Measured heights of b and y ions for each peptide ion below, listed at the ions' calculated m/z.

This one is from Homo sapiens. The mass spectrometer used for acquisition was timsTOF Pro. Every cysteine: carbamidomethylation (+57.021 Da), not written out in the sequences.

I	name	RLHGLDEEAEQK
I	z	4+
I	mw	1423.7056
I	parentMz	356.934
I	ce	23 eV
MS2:
692.384|342 b6 / 604.294|402 y5 / 577.357|382 b5 /
475.738|650 b8²⁺ / 475.251|791 y4 / 464.273|999 b4 /
411.217|154 b7²⁺ / 407.251|476 b3 / 404.214|899 y3 /
346.696|664 b6²⁺ / 289.182|677 b5²⁺ / 270.192|355 b2
//

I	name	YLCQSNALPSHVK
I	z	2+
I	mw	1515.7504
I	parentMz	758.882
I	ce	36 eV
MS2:
1240.610|880 y11 / 1080.580|226 y10 / 952.521|773 y9 /
950.440|904 b8 / 865.489|345 y8 / 837.356|999 b7 /
766.319|357 b6 / 751.446|571 y7 / 680.409|416 y6 /
652.276|844 b5 / 567.325|856 y5 / 565.244|880 b4 /
470.272|654 y4 / 437.185|107 b3 / 383.240|987 y3 /
277.155|928 b2
//

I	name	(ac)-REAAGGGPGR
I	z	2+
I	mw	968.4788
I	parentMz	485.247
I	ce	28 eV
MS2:
642.332|403 y8 / 571.295|615 y7 / 500.258|615 y6 /
399.199|500 b3 / 386.215|711 y4 / 328.162|999 b2
//

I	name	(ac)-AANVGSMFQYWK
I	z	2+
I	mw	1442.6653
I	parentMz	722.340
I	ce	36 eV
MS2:
1330.625|190 y11 / 1259.588|240 y10 / 1145.545|370 y9 /
1111.488|45 b10 / 1046.476|999 y8 / 989.455|544 y7 /
902.423|265 y6 / 820.366|145 b8 / 771.382|285 y5 /
624.314|964 y4 / 542.257|305 b6 / 496.255|984 y3 /
455.225|664 b5 / 398.203|555 b4 / 333.192|110 y2 /
299.135|295 b3
//

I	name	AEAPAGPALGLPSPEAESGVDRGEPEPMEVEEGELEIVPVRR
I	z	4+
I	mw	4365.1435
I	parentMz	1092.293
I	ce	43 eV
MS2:
948.515|574 b11 / 835.431|999 b10 / 778.409|407 b9 /
665.325|675 b8 / 497.235|546 b6 / 272.124|620 b3
//

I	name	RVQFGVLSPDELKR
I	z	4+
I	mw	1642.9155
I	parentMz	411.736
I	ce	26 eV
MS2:
957.536|358 y8 / 844.452|377 y7 / 757.420|211 y6 /
735.409|426 b13²⁺ / 687.394|543 b6 / 660.367|680 y5 /
588.325|680 b5 / 545.341|450 y4 / 531.304|338 b4 /
479.272|578 y8²⁺ / 422.730|475 y7²⁺ / 416.298|397 y3 /
384.235|495 b3 / 379.214|999 y6²⁺ / 303.214|372 y2
//